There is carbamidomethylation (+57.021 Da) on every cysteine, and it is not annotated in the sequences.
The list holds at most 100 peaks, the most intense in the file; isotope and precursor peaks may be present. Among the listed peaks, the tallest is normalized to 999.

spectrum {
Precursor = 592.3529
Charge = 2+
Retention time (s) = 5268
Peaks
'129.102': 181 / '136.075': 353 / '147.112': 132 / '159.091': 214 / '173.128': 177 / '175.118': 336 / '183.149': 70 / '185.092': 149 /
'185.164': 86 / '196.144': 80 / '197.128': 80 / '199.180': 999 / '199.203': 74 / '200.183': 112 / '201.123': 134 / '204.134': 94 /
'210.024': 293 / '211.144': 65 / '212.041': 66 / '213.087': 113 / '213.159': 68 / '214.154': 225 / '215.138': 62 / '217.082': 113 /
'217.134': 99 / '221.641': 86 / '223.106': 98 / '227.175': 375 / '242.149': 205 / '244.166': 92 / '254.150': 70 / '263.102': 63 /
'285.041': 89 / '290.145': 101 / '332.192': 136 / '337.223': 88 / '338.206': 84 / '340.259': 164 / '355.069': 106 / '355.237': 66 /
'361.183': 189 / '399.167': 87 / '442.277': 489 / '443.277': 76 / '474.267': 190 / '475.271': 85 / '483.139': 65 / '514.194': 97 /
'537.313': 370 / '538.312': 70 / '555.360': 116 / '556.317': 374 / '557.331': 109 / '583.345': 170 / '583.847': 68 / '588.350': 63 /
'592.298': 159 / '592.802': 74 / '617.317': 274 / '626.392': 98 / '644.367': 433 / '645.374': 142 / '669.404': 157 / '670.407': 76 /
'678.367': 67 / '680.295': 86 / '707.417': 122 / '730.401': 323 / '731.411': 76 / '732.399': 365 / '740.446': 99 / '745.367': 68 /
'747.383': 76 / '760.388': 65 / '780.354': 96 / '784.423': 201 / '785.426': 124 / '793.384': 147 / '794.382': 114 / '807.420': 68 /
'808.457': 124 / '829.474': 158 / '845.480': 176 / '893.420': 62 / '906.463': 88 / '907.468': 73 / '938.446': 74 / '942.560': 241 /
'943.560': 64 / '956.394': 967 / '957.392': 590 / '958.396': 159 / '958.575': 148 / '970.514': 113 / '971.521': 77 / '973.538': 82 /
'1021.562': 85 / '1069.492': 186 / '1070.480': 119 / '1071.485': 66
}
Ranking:
  QILVLGLDGAGK (prob. 99%)
Modified residues: none | Chemical formula: C53H94N14O16 | Calculated mass: 1182.6972 Da | Intensity explained: 16% | Observed mass: 1182.691 Da | Residues the ladder does not order: Q1-I2, G6-D8, G9-A10
Matched peaks:
m/z 730.401: y8+
m/z 617.317: y7+
m/z 942.560: y10+
m/z 214.154: a2+
m/z 242.149: b2+
m/z 129.102: y1-H2O+
m/z 583.345: p-H2O++
m/z 829.474: y9+
m/z 332.192: y4+
m/z 147.112: y1+
m/z 204.134: y2+
m/z 337.223: b3-H2O+
m/z 338.206: b3-NH3+
m/z 731.411: y8+ M+1
m/z 583.847: p-H2O++ M+1
m/z 355.237: b3+
m/z 943.560: y10+ M+1

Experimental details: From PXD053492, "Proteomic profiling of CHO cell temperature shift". Material from Cricetulus griseus was analysed. Protein digestion was performed with trypsin. Setup: Orbitrap Eclipse, HCD.